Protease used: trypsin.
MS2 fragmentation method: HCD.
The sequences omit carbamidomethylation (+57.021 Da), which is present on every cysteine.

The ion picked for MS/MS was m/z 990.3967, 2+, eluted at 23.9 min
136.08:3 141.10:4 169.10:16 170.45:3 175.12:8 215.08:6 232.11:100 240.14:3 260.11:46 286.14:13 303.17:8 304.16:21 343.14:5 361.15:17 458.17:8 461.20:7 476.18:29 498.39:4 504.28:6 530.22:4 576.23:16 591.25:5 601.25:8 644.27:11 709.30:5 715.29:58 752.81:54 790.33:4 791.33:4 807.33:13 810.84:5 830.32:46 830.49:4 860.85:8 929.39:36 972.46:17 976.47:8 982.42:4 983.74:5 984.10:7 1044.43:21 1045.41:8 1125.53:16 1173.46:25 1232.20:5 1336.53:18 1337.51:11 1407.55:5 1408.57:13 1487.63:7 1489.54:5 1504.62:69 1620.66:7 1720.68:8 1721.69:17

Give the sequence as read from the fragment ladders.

With m/z 990.3967 and charge 2+, the precursor has a neutral mass of 1978.779 Da.

y series, C-terminal residue first, counted from water plus a proton (19.018):
y1 175.12: +156.10 = R
y2 304.16: +129.04 = E
y4 601.25: +297.09 = perhaps C(+57.02) + H (order unknown)
y5 715.29: +114.04 = N
y6 830.32: +115.03 = maybe D
y7 929.39: +99.07 = V
y8 1044.43: +115.04 = D
y9 1173.46: +129.03 = E
y10 1336.53: +163.07 = Y
y11 1407.55: +71.02 = A
y12 1504.62: +97.07 = P
y14 1720.68: +216.06 = perhaps D + T, or E + S (order unknown)
MH+ minus the last y ion: 259.11 = perhaps C(+57.02) + V, or M + Q (order unknown)

We read the b series from the N-terminus, starting from a proton (1.007):
b2 260.11: +259.10 = perhaps C(+57.02) + V, or M + Q (order unknown)
b3 361.15: +101.04 = T
b4 476.18: +115.03 = D
b6 644.27: +168.09 = perhaps A + P (order unknown)
b7 807.33: +163.06 = Y

That gives [259.10]TDPAYEDV[115.03]N[297.09]ER; these steps do not settle the rest.

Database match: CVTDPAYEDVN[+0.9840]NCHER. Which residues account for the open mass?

259.10 Da is C[+57.0215]V, whose residues add up to 259.099.
115.03 Da is N[+0.9840], whose residues add up to 115.027.
297.09 Da is C[+57.0215]H, whose residues add up to 297.090.
Calculated mass 1978.779 Da; observed 1978.779 Da.

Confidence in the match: 0.98
What each peak is:
* 232.11 = a2
* 1504.62 = y12
* 715.29 = y5
* 752.81 = y12++
* 830.32 = y6
* 260.11 = b2
* 929.39 = y7
* 476.18 = b4
* 1173.46 = y9
* 1044.43 = y8
* 304.16 = y2
* 1336.53 = y10
* 361.15 = b3
* 576.23 = int. PAYED
* 169.10 = int. PA
* 807.33 = b7
* 644.27 = b6
* 175.12 = y1
* 458.17 = b4-H2O
* 601.25 = y4
* 1720.68 = y14
* 860.85 = y14++
* 461.20 = int. PAYE
* 1407.55 = y11
* 343.14 = b3-H2O
* 141.10 = int. PA-CO
* 136.08 = Y immonium